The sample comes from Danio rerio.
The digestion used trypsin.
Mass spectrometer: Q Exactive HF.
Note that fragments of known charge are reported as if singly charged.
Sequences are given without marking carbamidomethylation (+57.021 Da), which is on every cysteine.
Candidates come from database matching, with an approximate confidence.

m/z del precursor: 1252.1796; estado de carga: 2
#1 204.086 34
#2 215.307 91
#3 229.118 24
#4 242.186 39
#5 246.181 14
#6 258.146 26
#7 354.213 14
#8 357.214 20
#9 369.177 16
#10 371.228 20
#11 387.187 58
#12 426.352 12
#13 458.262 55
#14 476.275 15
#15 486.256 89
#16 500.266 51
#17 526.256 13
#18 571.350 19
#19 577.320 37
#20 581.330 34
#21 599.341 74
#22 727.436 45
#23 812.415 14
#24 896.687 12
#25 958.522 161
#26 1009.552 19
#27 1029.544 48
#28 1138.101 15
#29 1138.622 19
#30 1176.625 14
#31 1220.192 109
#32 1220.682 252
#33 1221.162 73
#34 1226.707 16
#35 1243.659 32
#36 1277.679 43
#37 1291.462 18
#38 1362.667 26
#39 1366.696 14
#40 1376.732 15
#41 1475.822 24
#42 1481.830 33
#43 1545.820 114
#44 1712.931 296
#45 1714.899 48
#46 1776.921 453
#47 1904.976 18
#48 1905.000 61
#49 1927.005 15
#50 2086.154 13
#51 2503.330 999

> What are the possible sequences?
VETGVLKPGM(ox)VVTFAPANVTTEVK
Confidence: 98%

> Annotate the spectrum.
229.118 b2 | 246.181 y2 | 258.146 internal-TGV | 357.214 y3-H2O | 369.177 b4-H2O | 371.228 internal-TGVL | 387.187 b4 | 458.262 y4-H2O | 476.275 y4 | 486.256 b5 | 577.320 y5 | 581.330 b6-H2O | 599.341 b6 | 727.436 b7 | 958.522 y9 | 1009.552 y19++ | 1029.544 y10 | 1176.625 y11 | 1243.659 parent-NH3++ | 1277.679 y12 | 1376.732 y13 | 1475.822 y14 | 1481.830 b15-CH4SO | 1545.820 b15 | 1712.931 y17-CH4SO | 1776.921 y17 | 1905.000 y18